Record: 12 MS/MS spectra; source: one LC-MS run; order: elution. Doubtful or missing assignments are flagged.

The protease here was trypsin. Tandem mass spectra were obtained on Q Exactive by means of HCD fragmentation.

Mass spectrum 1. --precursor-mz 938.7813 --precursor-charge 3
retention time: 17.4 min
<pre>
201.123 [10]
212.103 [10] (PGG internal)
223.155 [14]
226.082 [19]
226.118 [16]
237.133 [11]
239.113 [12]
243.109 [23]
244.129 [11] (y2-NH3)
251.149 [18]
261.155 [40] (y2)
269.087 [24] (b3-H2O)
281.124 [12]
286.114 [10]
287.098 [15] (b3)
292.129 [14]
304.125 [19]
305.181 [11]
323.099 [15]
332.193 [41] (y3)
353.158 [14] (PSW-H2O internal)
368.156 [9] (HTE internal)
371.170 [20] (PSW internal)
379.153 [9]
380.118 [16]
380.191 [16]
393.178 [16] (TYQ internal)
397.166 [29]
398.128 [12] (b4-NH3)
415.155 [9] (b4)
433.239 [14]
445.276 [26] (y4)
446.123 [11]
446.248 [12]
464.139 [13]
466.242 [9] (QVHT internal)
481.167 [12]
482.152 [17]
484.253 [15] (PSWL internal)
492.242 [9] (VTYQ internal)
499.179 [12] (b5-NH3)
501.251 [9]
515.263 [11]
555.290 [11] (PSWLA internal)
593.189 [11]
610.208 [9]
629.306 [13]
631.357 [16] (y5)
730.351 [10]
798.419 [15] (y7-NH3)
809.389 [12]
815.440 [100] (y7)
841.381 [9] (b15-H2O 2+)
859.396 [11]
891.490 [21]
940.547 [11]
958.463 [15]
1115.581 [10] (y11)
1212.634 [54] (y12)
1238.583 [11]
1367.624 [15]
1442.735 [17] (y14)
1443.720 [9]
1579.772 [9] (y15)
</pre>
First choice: GDNQTEVTYQVHTEPGGSVPSWLANK
Estimated confidence: probable

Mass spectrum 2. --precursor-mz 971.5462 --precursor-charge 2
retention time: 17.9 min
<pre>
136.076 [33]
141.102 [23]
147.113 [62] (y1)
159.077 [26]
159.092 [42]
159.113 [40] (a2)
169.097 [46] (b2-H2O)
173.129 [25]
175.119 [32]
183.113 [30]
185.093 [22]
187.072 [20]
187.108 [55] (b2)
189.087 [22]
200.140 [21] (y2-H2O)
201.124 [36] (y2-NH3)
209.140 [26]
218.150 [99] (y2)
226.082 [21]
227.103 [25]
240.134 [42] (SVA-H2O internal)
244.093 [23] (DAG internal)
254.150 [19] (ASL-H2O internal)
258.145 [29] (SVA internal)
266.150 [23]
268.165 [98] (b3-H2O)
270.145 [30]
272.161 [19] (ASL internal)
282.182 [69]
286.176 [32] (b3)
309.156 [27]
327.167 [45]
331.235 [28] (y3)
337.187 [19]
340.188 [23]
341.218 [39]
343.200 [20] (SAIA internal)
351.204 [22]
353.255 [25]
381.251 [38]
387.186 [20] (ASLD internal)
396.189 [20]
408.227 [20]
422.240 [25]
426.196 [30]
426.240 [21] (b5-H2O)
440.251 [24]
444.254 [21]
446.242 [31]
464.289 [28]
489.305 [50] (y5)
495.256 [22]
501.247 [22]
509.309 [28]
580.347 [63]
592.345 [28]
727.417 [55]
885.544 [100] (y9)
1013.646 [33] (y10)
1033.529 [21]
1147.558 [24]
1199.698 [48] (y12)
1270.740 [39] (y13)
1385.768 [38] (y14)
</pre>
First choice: VSVASLDAGEKPSVISAIAK
Estimated confidence: secure

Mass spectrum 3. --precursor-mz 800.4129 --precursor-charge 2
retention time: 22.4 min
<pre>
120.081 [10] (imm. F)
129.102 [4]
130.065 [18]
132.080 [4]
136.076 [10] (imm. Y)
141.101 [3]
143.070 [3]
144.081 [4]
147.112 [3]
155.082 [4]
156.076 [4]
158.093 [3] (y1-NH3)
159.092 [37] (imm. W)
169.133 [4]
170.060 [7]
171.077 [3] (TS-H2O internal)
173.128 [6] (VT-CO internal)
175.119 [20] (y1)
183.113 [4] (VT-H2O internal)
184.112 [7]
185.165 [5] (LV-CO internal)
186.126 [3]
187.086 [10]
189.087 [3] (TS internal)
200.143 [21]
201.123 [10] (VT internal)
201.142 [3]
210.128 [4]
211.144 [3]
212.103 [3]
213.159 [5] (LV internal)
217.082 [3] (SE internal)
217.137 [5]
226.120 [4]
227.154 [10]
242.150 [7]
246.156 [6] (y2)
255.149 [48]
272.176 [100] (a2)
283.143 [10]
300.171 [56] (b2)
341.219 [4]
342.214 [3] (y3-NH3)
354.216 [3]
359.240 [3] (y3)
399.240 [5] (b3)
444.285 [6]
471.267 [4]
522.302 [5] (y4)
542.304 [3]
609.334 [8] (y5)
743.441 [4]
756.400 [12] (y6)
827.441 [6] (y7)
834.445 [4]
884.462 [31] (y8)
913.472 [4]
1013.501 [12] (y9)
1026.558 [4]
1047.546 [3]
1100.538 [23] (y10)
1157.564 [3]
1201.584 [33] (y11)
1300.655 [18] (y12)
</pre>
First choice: WLVTSEGAFSYLAR
Estimated confidence: secure

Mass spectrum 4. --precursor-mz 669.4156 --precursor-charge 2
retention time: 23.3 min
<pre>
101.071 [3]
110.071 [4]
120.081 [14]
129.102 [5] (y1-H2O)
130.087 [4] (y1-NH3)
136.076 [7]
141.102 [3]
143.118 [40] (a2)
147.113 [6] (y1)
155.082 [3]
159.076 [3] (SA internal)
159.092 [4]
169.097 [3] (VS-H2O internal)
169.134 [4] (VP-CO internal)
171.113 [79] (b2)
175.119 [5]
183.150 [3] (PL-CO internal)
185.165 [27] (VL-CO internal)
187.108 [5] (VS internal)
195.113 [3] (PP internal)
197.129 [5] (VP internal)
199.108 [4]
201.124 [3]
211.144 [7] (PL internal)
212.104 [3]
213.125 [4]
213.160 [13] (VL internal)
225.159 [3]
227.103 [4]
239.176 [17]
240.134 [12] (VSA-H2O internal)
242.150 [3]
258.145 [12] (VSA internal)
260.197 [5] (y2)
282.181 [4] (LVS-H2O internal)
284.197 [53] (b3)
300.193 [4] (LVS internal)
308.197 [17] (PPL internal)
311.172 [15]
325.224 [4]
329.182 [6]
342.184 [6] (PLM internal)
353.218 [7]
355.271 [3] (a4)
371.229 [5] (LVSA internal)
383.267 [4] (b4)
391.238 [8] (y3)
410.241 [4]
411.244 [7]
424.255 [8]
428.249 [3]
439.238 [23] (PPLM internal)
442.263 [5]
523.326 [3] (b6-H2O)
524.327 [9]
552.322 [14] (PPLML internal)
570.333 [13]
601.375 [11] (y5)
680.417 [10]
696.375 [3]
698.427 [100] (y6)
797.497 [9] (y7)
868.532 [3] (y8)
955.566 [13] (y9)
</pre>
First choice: AVLVSAVPPLMLK
Estimated confidence: secure

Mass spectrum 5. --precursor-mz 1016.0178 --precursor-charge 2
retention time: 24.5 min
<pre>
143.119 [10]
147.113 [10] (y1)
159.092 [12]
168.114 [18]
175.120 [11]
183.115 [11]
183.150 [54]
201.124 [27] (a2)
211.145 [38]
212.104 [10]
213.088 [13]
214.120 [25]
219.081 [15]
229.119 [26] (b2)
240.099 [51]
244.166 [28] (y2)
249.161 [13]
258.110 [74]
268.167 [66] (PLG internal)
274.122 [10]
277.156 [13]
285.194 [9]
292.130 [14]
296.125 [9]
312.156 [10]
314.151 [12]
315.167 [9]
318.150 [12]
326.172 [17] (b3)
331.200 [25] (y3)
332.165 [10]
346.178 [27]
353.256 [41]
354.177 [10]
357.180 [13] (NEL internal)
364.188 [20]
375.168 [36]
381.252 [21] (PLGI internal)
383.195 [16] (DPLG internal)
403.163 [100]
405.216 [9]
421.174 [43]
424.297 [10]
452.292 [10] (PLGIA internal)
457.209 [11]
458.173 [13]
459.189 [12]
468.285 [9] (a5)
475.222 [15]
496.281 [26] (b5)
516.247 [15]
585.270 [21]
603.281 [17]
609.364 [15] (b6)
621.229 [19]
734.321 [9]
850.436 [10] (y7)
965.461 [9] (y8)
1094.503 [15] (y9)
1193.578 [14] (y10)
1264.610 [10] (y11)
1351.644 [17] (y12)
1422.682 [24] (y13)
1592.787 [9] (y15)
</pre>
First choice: LDPLGIASAVEDYNELSPK
Estimated confidence: secure

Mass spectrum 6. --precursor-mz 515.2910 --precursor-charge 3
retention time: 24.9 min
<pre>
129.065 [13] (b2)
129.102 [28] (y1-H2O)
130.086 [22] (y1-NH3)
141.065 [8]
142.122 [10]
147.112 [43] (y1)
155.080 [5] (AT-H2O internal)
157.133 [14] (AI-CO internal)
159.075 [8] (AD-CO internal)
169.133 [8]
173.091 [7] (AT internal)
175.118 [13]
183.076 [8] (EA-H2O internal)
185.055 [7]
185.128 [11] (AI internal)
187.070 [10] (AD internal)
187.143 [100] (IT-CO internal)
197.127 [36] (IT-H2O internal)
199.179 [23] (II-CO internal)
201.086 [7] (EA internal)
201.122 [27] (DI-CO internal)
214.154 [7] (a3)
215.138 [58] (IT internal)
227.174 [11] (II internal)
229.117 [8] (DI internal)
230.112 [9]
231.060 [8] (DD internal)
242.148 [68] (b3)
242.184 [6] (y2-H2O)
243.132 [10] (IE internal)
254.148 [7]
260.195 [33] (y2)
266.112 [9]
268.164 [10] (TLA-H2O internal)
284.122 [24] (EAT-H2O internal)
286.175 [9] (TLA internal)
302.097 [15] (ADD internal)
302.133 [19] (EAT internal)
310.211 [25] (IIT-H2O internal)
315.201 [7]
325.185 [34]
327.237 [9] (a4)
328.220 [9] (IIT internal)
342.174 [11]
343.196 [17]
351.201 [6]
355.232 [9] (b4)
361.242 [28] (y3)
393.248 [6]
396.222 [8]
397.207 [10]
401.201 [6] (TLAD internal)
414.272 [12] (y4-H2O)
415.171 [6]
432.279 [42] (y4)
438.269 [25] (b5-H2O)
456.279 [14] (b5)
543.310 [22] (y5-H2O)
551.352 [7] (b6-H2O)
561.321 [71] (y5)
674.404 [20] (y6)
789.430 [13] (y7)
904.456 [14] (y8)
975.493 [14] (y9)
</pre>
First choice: GAIITLADDIEATLK
Estimated confidence: secure

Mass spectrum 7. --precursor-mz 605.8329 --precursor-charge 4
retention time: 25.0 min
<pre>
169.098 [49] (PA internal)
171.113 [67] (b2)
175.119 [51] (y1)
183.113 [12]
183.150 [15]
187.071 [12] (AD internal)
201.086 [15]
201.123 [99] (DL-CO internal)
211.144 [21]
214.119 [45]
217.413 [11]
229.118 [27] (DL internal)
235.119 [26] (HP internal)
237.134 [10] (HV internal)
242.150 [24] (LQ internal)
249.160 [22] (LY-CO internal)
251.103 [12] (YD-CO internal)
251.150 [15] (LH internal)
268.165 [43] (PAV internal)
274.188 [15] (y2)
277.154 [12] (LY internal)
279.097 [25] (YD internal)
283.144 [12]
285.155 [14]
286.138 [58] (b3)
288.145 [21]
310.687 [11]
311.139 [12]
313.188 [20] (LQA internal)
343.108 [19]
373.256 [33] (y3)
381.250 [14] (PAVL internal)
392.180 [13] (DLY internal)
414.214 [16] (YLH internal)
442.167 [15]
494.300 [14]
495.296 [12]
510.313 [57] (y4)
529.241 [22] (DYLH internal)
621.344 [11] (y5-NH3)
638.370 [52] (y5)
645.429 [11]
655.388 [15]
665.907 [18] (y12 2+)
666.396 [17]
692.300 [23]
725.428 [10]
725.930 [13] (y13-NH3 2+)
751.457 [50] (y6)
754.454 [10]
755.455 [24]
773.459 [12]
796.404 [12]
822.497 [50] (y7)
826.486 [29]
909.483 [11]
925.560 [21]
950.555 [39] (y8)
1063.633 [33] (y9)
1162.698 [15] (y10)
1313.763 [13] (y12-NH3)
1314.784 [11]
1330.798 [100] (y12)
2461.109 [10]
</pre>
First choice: VADLYDYLHPAVLQALQHVVR
Estimated confidence: secure

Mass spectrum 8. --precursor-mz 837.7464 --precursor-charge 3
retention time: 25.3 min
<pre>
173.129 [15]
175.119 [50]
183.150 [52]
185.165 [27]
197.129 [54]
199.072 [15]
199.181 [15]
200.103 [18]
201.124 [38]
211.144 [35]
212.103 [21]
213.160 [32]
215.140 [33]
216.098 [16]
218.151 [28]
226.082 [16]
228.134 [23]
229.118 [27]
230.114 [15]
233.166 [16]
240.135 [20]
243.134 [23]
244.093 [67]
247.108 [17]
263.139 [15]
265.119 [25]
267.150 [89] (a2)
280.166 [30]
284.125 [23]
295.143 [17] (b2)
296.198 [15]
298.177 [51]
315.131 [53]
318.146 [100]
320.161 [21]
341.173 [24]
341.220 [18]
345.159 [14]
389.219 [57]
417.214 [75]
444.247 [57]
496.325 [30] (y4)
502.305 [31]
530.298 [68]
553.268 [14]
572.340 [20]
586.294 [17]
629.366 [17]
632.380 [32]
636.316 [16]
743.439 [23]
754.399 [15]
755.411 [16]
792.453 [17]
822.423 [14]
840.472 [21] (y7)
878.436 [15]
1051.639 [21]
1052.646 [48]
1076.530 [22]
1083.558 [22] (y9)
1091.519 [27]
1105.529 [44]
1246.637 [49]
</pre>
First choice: FFPGYVLVQMDMNEGTWHLVK
Estimated confidence: uncertain

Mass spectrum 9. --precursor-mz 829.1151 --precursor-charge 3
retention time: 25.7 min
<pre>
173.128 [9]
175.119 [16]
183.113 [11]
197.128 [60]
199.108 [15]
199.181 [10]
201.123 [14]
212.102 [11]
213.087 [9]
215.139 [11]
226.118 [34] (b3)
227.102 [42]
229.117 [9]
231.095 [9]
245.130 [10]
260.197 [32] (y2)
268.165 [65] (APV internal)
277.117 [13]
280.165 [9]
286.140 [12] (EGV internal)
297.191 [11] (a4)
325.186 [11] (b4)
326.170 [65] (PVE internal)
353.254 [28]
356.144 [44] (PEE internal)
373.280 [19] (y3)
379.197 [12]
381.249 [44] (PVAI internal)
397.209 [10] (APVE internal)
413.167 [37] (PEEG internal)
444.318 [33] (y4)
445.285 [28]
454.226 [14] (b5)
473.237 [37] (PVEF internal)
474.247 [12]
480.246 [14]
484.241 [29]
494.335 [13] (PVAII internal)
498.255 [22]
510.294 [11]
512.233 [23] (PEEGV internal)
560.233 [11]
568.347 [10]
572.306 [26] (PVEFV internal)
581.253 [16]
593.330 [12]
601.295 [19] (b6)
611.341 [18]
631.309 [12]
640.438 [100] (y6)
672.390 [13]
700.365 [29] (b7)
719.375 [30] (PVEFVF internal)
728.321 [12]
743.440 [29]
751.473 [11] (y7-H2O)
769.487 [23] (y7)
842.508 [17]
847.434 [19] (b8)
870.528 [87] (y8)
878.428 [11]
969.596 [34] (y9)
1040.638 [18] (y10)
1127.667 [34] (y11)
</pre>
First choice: GAPVEFVFPEEGVSAVTEPVAIIK
Estimated confidence: secure

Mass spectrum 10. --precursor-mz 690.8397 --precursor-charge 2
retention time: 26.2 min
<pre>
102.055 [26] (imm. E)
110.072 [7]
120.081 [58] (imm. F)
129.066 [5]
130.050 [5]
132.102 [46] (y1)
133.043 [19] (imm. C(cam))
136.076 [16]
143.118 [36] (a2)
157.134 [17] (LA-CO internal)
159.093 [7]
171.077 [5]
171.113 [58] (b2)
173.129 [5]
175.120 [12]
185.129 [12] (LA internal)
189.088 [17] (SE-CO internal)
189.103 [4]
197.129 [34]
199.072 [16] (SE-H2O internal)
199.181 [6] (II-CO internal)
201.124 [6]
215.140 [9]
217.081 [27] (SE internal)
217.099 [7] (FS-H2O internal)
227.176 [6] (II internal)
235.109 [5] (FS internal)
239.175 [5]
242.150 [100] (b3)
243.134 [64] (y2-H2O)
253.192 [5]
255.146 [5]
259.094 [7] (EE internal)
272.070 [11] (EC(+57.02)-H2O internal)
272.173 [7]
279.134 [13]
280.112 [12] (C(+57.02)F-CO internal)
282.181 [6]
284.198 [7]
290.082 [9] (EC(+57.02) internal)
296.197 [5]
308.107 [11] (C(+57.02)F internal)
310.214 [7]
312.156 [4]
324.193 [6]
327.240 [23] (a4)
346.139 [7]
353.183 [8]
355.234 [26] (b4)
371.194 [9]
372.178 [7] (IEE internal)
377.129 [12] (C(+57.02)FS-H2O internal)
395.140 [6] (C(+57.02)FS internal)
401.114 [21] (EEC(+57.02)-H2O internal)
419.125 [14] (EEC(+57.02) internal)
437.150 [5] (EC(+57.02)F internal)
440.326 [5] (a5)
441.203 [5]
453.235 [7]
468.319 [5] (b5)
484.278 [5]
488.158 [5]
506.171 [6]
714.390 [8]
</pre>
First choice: GLAIIEEC(+57.02)FSEL
Estimated confidence: probable

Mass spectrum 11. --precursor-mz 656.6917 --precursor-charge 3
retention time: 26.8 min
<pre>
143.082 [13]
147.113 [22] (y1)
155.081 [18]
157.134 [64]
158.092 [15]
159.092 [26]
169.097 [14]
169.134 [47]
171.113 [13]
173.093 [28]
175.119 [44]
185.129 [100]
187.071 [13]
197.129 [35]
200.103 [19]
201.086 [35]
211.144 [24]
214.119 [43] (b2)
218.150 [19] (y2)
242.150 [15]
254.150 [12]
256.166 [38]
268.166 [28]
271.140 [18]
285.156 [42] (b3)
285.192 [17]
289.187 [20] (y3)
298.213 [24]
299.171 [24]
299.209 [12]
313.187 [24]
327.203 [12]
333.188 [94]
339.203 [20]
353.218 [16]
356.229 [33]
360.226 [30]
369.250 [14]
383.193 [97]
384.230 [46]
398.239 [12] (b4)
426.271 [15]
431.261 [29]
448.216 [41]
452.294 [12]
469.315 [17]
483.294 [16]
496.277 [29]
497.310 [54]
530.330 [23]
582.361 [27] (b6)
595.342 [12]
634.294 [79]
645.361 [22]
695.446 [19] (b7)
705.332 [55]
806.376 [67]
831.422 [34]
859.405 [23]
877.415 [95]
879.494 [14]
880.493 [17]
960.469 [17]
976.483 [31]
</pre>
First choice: VNALIAILAAEGEDVAEAAK
Estimated confidence: probable

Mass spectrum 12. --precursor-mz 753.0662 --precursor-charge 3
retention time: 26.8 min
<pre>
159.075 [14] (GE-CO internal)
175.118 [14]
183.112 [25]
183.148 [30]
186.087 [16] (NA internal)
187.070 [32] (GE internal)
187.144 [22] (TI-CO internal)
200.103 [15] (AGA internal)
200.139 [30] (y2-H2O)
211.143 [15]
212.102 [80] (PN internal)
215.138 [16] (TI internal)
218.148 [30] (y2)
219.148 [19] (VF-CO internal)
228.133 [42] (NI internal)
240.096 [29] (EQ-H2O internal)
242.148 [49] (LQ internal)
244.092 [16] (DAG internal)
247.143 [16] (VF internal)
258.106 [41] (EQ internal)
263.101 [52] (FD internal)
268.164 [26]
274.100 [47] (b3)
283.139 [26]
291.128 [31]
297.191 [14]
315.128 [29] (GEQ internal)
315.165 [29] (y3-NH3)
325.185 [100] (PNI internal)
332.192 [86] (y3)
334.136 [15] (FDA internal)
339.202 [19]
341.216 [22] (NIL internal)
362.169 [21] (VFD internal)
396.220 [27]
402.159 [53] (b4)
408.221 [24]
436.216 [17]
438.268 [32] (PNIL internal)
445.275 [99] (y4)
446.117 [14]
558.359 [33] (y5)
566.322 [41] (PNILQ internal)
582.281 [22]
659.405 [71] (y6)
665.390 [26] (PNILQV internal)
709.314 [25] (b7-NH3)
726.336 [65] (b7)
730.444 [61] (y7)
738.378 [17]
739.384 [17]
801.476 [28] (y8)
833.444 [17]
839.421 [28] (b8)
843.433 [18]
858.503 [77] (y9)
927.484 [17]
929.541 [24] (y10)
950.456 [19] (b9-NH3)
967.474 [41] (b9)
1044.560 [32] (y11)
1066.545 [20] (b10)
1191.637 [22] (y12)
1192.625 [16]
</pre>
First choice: SGEQPNILQVFDAGAATIINAK
Estimated confidence: secure